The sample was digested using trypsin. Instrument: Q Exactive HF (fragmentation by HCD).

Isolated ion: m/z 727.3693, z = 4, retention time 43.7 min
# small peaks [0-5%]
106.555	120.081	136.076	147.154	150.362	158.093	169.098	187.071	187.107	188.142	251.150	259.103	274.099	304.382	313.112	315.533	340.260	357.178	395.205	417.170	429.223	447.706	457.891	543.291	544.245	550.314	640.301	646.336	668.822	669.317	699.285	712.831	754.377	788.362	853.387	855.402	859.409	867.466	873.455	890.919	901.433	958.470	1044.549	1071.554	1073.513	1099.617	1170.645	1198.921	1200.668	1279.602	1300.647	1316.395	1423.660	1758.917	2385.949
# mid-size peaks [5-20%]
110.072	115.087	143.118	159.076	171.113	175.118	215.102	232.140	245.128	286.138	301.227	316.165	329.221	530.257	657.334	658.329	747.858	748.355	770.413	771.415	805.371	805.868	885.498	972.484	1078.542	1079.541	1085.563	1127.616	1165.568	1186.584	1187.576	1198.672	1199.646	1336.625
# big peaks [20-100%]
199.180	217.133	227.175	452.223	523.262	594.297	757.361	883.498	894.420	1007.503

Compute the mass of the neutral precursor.
The calculation (m/z − 1.00728) × 4 returns 2905.448 Da.

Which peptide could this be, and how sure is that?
{"LLLDSRANPFAVDASGNSALHYAAGYGR": "almost certain"}

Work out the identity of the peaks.
199.180: a2; 894.420: y8; 227.175: b2; 757.361: y7; 883.498: b8; 594.297: y6; 217.133: int PF-CO; 1007.503: y9; 523.262: y5; 452.223: y4; 110.072: Imm-H; 245.128: int PF; 1198.672: b11; 316.165: int PFA; 232.140: y2; 143.118: int AV-CO; 215.102: int VD; 286.138: int AVD; 805.868: y16²⁺+i; 1079.541: y10+i; 1078.542: y10; 175.118: y1; 159.076: int AS; 1165.568: y11; 748.355: y15²⁺+i; 530.257: int PFAVD; 1336.625: y13; 747.858: y15²⁺; 805.371: y16²⁺; 171.113: int AV; 1127.616: b10; 187.071: int DA; 187.107: int VD-CO; 395.205: y3; 1279.602: y12; 429.223: int SRAN; 1423.660: y14; 120.081: Imm-F; 251.150: int LH; 1099.617: a10; 158.093: y1-NH3; 668.822: y13²⁺; 340.260: b3; 136.076: Imm-Y; 357.178: int AVDA; 259.103: int SGN; 447.706: y8²⁺

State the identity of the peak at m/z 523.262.
m/z 523.262 is assigned as y5, that is, the last 5 residues (AGYGR), charge 1+.

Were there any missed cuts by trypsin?
The missed-cleavage count is 1, with no cut after R6.